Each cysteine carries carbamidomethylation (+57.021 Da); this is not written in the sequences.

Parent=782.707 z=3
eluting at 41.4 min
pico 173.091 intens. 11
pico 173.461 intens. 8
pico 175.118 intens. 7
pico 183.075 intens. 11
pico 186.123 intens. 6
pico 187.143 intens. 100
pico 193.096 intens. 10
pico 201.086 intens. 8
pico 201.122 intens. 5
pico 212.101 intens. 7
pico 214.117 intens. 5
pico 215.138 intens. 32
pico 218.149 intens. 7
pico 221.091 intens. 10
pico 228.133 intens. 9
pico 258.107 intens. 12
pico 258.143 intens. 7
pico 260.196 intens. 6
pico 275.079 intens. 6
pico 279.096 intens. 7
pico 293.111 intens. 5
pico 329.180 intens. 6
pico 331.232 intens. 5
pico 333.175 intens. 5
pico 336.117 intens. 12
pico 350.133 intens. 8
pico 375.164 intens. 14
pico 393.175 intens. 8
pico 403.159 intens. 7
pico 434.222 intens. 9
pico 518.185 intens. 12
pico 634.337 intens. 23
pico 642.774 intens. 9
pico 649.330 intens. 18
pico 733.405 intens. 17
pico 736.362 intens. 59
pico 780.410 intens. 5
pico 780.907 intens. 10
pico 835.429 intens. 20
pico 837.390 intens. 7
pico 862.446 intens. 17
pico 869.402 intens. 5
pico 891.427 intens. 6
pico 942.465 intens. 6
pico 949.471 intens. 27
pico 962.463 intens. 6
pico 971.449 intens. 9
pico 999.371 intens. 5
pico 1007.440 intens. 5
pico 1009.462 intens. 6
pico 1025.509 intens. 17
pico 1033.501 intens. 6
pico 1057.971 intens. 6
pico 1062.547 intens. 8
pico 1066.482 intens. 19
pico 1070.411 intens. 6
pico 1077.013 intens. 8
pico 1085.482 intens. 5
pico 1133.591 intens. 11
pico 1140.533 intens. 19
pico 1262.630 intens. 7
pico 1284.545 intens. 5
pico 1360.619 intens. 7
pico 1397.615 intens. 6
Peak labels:
260.20,y2
331.23,y3
649.33,y6
736.36,y7
835.43,y8
949.47,y9
1062.55,y10
1133.59,y11
1262.63,y12
1009.46,y18++
1066.48,y19++
215.14,b2
329.18,b3
1284.55,b11
642.77,b11++
1397.62,b12
1057.97,y19-NH3++
187.14,a2
173.09,int(TA)
183.08,int(EA-H2O)
186.12,int(NV-CO)
201.09,int(EA)
214.12,int(NV)
228.13,int(LN)
275.08,int(NC)
Best hit: TLNCQGCHLEALNVSGCTALK (confidence 99%)
Modified residues: only the fixed ones
Formula: C95H160N30O33S3
Calculated mass: 2345.0926 Da
Intensity explained: 54%
Bonds covered: 11 of 20
Neutral mass: 2345.099 Da
Order not fixed by the main ion series: T1-L2, C4-L9, G16-T18, L20-K21

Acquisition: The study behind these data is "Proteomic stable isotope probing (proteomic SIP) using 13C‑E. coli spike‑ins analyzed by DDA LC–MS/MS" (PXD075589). The sample: organism: mouse gut microbiome with Escherichia coli spike-in; material: feces peptides spiked with E. coli peptides; treatment: 13C-labeled E. coli peptide spike-in; dose: 50 atom% 13C. enzyme=trypsin. The measurements used Orbitrap Fusion as the mass spectrometer and HCD for fragmentation.